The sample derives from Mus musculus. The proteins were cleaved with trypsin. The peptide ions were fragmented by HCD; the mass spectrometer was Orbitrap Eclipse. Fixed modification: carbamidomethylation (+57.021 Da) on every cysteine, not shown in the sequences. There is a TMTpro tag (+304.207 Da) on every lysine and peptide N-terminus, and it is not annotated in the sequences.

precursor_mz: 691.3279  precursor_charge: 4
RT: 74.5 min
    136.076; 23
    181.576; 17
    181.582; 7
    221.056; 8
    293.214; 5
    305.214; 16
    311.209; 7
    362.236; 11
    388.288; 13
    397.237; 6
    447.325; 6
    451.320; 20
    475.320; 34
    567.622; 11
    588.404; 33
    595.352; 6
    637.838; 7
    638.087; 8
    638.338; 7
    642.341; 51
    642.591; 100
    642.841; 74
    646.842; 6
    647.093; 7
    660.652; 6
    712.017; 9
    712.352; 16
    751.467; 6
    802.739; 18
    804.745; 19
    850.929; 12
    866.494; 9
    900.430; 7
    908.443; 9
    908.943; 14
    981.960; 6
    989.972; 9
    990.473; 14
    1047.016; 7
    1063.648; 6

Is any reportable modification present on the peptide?
The answer is yes: phosphorylation on S6 and phosphorylation on S7.

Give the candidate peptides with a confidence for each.
1. GLLYDS[Phospho]S[Phospho]EEDEERPARK 98%

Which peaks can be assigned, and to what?
imm. Y at 136.076; tag ion at 305.214; y_5+++ at 311.209; b_1+ at 362.236; y_7+++ at 397.237; a_2+ at 447.325; y_1+ at 451.320; b_2+ at 475.320; b_3+ at 588.404; y_7++ at 595.352; b_4+ at 751.467; b_5+ at 866.494

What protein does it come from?
DNA replication licensing factor MCM2 (Mcm2, P97310), residues 134 to 150.